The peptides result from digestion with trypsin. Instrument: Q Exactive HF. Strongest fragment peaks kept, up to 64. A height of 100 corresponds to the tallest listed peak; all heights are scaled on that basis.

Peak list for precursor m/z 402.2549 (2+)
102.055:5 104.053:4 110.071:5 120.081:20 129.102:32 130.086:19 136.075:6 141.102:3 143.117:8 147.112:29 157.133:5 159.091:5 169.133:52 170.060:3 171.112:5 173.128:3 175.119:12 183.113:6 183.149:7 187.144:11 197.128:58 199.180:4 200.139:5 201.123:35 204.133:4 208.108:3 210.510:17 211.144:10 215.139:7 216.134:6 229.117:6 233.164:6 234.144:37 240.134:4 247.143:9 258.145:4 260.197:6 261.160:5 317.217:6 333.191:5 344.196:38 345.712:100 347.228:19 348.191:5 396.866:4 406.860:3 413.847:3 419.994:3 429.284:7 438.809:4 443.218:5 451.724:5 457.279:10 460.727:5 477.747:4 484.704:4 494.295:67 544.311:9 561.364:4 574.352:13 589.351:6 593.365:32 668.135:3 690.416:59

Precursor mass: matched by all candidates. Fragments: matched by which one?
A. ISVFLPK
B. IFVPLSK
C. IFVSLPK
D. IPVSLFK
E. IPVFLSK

E
Ion types: b and y; matched: 4 for A, 7 for B, 4 for C, 6 for D and 9 for E.

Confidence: 0.99
Peak assignments: [(345.712, "y6^2"), (494.295, "y4"), (690.416, "y6"), (197.128, "int PV"), (169.133, "int PV-CO"), (344.196, "int PVF"), (234.144, "y2"), (201.123, "int LS"), (129.102, "y1-H2O"), (593.365, "y5"), (147.112, "y1"), (120.081, "immonium F"), (347.228, "y3"), (130.086, "y1-NH3"), (457.279, "b4"), (211.144, "b2"), (247.143, "int VF"), (544.311, "int PVFLS"), (429.284, "a4"), (183.149, "a2"), (233.164, "int FL-CO"), (216.134, "y2-H2O"), (183.113, "int LS-H2O"), (348.191, "int FLS"), (261.160, "int FL"), (173.128, "int LS-CO")]